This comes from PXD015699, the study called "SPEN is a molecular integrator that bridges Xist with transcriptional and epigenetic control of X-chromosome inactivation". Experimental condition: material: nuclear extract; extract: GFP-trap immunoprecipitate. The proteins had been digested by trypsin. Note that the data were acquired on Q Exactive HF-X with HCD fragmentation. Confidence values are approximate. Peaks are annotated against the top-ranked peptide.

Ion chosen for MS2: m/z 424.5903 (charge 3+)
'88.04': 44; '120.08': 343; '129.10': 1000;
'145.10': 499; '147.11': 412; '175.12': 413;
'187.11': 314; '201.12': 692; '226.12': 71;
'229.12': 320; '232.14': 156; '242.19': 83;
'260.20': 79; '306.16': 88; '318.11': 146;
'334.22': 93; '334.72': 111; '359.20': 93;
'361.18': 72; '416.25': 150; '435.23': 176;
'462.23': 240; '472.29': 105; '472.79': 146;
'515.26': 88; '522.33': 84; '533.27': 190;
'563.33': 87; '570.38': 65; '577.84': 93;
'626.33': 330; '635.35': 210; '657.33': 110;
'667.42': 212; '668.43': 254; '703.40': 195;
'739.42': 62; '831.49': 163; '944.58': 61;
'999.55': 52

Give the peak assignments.
- 147.11: y1 +K
- 260.20: y2 +I
- 703.40: y6
- 831.49: y7 +K
- 416.25: y7(2+)
- 944.58: y8 +L
- 472.79: y8(2+)
- 522.33: y9(2+) +V
- 229.12: b2 +VE
- 563.33: b10(2+)
- 129.10: y1-18
- 242.19: y2-18
- 577.84: y10-18(2+)
- 201.12: a2

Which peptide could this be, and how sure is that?
1. VEVLKEQVSIK	confident, 99%
Probable co-eluting peptide: GRSPLDLATEGR, 3+, precursor 424.56. Ions: y1 175.12, y2 232.14, y3 361.18, y4 462.23, y5 533.27, b6 626.33